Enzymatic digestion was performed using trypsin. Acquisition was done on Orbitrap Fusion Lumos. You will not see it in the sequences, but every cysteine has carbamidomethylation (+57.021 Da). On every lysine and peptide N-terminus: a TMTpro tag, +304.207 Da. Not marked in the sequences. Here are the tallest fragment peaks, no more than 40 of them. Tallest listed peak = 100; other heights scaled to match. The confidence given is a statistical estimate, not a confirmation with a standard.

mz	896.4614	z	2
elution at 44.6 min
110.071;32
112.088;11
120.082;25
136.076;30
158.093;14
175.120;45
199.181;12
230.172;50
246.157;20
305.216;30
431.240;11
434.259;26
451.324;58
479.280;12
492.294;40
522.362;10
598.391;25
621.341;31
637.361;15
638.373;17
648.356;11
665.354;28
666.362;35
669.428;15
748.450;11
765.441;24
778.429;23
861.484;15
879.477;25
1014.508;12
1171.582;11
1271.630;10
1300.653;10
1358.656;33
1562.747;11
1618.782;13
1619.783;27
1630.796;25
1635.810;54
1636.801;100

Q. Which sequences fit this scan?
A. ESGSLTYEEFLGR
Confidence in the match: near certain

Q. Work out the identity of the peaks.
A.
y1	175.120
y4	492.294
y12	1358.656
y5	621.341
immonium Y	136.076
intact tag	305.216
b4	665.354
b1	434.259
b6	879.477
immonium F	120.082
b5	778.429
y1-NH3	158.093
y8	1014.508
immonium R-NH3	112.088
b8	1171.582
y11	1271.630

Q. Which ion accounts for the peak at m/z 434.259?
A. For m/z 434.259, the assignment is b1: the first residue (E), charge 1+.

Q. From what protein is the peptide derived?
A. RING finger protein 141 (Rnf141, Q99MB7), residues 29 to 41.

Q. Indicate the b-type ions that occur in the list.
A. b1, b4, b5, b6 and b8.